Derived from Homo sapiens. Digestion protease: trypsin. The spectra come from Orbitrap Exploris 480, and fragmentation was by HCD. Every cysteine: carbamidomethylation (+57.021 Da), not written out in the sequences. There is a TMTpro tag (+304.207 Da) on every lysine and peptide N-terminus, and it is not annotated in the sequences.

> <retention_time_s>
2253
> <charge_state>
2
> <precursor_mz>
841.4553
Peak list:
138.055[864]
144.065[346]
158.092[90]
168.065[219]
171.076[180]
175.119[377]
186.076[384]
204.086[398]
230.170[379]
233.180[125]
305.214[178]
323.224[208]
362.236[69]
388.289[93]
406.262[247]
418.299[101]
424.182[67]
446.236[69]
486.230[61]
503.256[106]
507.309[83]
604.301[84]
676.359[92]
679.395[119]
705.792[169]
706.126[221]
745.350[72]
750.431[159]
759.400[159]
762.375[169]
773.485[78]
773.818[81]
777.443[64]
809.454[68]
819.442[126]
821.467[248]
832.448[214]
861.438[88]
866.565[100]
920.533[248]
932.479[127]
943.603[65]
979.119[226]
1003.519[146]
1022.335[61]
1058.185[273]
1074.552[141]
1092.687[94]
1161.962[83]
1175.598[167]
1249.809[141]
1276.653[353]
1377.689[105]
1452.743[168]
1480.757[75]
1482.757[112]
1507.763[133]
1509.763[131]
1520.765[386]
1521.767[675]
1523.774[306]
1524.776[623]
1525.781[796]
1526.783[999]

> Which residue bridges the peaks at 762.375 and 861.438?
The gap is 99.063, which matches valine (V), residue mass 99.068.

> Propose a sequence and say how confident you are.
TTTAAAVASTGPSSR - 99%

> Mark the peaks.
175.119: y1
446.236: y4
503.256: y5
604.301: y6
762.375: y8
861.438: y9
932.479: y10
1003.519: y11
1074.552: y12
1175.598: y13
1276.653: y14
406.262: b1
507.309: b2
679.395: b4
750.431: b5
821.467: b6
920.533: b7
158.092: y1-17
486.230: y5-17
745.350: y8-17
832.448: p-18(2+)
305.214: whole tag

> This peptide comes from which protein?
Microtubule-associated protein 4 (MAP4, P27816), residues 810 to 824.

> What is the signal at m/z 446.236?
m/z 446.236 is assigned as y4, that is, the last 4 residues (PSSR), charge 1+.

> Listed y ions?
y1, y4, y5, y6, y8, y9, y10, y11, y12, y13 and y14.